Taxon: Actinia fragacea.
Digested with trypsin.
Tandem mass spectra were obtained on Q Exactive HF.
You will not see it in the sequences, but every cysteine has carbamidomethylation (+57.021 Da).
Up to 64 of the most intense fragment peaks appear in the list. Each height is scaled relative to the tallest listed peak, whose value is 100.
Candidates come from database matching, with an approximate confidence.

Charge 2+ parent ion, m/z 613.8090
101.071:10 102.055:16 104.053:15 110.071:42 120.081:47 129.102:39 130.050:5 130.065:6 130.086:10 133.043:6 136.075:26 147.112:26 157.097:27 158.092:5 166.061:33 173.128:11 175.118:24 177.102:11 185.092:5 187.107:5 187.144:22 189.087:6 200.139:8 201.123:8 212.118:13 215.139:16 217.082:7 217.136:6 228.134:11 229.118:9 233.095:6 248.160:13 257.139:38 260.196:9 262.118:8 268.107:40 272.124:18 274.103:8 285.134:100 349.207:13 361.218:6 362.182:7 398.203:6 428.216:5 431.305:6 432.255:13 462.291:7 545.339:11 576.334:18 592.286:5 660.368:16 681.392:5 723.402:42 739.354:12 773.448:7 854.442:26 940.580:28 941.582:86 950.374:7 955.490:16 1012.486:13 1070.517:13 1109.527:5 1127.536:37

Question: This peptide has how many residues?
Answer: 11 residues long.

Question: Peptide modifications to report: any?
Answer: Modifications to report: none.

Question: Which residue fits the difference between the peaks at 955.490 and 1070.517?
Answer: The spacing comes out at 115.027. That corresponds to aspartate (D), residue mass 115.027.

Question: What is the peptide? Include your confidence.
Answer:
1) VGDTMFNLTTK [0.99]

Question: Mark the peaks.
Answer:
immonium M	104.053
immonium F	120.081
a(2)	129.102
y(1)-NH3	130.086
y(1)	147.112
b(2)	157.097
y(2)	248.160
b(3)	272.124
int(GDT)	274.103
y(3)	349.207
y(4)	462.291
y(5)	576.334
y(6)	723.402
y(7)	854.442
y(8)	955.490
y(9)	1070.517
y(10)-H2O	1109.527
y(10)	1127.536